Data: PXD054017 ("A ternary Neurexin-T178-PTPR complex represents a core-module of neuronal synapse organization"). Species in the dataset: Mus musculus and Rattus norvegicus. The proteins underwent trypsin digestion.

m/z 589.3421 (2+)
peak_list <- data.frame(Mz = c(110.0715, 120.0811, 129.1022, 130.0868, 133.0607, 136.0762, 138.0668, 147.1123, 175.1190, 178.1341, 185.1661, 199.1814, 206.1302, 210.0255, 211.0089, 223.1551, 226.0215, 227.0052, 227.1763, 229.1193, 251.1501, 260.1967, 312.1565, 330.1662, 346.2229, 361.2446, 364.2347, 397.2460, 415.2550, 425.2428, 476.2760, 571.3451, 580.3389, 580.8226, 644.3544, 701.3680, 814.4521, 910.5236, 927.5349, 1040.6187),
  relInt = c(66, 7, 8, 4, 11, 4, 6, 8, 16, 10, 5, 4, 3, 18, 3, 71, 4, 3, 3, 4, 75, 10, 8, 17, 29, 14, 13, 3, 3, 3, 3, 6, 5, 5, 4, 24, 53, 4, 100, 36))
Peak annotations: 175.12 y1 +R; 701.37 y6; 814.45 y7 +L; 927.53 y8 +I; 1040.62 y9 +L; 251.15 b2 +HL; 364.23 b3 +I; 346.22 b3-18; 223.16 a2; 580.34 parent-18^2+; 199.18 int(LI-28); 227.18 int(LI); 110.07 Imm-H
Top hit: HLILGNNQIR (confident, 99%)
Modifications: none | Error: -2.6 ppm | Explained intensity: 74% | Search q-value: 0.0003